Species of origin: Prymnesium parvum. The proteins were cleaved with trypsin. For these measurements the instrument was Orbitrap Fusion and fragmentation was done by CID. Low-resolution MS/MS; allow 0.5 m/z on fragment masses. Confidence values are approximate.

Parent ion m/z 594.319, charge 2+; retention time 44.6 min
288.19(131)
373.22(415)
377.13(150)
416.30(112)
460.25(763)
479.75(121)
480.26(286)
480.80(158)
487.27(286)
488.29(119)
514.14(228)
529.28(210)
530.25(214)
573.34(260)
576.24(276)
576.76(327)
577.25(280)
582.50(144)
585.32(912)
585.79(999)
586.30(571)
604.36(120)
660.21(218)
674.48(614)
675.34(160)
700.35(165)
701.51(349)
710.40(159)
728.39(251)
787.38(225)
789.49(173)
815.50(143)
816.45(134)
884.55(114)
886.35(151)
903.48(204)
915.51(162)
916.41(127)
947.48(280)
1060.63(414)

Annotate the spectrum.
373.22: y3 | 460.25: y4 | 573.34: y5 | 674.48: y6 | 787.38: y7 | 915.51: y9 | 514.14: b6 | 728.39: b8 | 815.50: b9 | 710.40: b8-H2O | 700.35: a8 | 585.79: prec-H2O²⁺ | 675.34: y6+i

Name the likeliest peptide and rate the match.
1. NGTGAITISPTR: 0.99